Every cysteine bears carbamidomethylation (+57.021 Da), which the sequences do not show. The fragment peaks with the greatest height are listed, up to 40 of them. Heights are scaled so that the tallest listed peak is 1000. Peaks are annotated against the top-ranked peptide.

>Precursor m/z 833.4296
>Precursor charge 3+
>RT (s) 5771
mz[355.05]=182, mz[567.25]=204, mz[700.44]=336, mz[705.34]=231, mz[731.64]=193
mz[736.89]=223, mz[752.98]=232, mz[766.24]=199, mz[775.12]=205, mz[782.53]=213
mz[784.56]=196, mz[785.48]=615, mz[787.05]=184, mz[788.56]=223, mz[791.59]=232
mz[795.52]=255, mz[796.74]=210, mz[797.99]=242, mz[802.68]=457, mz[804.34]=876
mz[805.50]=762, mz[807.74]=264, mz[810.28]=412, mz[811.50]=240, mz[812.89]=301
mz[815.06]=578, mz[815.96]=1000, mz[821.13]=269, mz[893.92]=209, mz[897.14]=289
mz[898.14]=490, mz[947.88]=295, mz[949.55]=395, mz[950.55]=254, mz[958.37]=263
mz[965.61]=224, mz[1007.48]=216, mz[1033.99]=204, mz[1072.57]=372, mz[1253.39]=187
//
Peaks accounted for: 705.34 (y6); 804.34 (y7 +V); 736.89 (y14++); 958.37 (y18++); 1253.39 (b12); 791.59 (b15++ +VQT); 947.88 (b18++ +IVT); 782.53 (b15-H2O++)
Candidate: SFANYIDTNGAVVQTIVTNEITK - strong, 90%
Mods: none
Matched intensity: 19%
Bonds covered: 7 of 22
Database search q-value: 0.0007
Precursor neutral mass: 2497.267 Da
Order not shown by the fragments: S1-Y5, I6-N9, G10-V12, V13-T15, N19-K23

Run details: The analysed material came from Pieris rapae rapae. Cleaved with trypsin. MS/MS on Orbitrap Fusion Lumos, fragmentation by CID. Fragment m/z values are accurate only to about 0.5.